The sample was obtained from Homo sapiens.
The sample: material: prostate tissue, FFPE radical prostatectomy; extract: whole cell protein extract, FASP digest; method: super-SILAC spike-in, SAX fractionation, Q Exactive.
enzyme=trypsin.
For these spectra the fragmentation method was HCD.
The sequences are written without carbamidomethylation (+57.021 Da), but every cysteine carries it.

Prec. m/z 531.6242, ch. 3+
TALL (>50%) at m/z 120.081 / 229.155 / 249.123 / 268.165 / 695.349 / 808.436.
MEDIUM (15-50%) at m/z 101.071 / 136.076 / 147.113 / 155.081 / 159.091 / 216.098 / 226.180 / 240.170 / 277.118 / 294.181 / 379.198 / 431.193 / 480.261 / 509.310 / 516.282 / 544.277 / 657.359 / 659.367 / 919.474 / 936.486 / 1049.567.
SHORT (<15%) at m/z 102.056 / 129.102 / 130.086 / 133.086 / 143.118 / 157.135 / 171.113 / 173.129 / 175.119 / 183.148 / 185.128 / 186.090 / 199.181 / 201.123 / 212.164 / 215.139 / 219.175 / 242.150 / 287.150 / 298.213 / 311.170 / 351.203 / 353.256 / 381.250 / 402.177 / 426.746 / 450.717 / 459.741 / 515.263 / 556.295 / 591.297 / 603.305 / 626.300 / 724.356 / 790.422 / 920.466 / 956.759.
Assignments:
mz,ion
147.113,y1 +K
294.181,y2 +F
480.261,y3 +W
695.349,y5 +SQ
808.436,y6 +L
936.486,y7 +Q
1049.567,y8 +L
277.118,b2 +FE
431.193,b4 +PG
544.277,b5 +I
657.359,b6 +L
129.102,y1-H2O
130.086,y1-NH3
591.297,y4-NH3
790.422,y6-H2O
919.474,y7-NH3
459.741,y7-H2O++
516.282,y8-H2O++
249.123,a2
143.118,internal-GI-CO
155.081,internal-PG
171.113,internal-GI
173.129,internal-LS-CO
201.123,internal-LS
216.098,internal-SQ
242.150,internal-LQ
268.165,internal-PGI
381.250,internal-PGIL
402.177,internal-SQW
509.310,internal-PGILQ
515.263,internal-LSQW
101.071,imm Q
102.056,imm E
120.081,imm F
159.091,imm W
Sequences that fit:
1. FEPGILQLSQWFK, probability 0.99
Modifications: none; Chemical formula: C78H113N17O19; Monoisotopic mass: 1591.8399 Da; Explained intensity: 73%; Source protein: Prostaglandin reductase 2 (PTGR2, Q8N8N7); Residues: 296-308; Neutral mass: 1591.851 Da; Residues the ladder does not order: F1-E2, P3-G4, S9-Q10